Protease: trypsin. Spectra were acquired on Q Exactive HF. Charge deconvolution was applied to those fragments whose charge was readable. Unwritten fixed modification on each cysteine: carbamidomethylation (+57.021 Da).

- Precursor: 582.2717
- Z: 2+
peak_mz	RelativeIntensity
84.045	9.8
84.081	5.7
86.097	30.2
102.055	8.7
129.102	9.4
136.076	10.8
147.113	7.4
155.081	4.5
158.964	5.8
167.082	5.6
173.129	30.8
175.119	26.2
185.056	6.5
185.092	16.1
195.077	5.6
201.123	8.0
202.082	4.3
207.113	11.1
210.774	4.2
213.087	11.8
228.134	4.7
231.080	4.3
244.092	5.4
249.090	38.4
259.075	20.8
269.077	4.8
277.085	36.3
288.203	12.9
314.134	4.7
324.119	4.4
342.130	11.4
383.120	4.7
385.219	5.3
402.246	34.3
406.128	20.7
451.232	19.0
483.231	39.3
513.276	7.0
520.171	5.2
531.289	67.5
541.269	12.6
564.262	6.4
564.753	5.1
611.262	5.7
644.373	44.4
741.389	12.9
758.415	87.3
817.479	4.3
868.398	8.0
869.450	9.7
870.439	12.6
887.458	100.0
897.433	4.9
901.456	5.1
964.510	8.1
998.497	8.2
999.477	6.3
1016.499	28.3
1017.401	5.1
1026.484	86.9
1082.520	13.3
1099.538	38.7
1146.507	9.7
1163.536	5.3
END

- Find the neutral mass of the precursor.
  1162.529 Da, which is the difference m/z − 1.00728 multiplied by 2.

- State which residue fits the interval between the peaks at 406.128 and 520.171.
  Measured gap 114.043 versus residue mass 114.043: a match to asparagine (N).

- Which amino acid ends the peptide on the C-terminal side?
  R, arginine.

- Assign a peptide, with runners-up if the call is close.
  * M[+15.9949]EENLENLR [very high]

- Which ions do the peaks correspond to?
  84.045 is Imm-E-H2O | 86.097 is Imm-L/I | 102.055 is Imm-E | 175.119 is y1 | 213.087 is b2-CH4SO | 228.134 is NL internal | 244.092 is EN internal | 249.090 is a2 | 259.075 is b2-H2O | 277.085 is b2 | 288.203 is y2 | 342.130 is b3-CH4SO | 385.219 is y3-NH3 | 402.246 is y3 | 406.128 is b3 | 513.276 is y4-H2O | 520.171 is b4 | 531.289 is y4 | 644.373 is y5 | 741.389 is y6-NH3 | 758.415 is y6 | 869.450 is y7-H2O | 870.439 is y7-NH3 | 887.458 is y7 | 998.497 is y8-H2O | 999.477 is y8-NH3 | 1016.499 is y8 | 1163.536 is precursor

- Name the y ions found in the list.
  y1, y2, y3, y4, y5, y6, y7 and y8.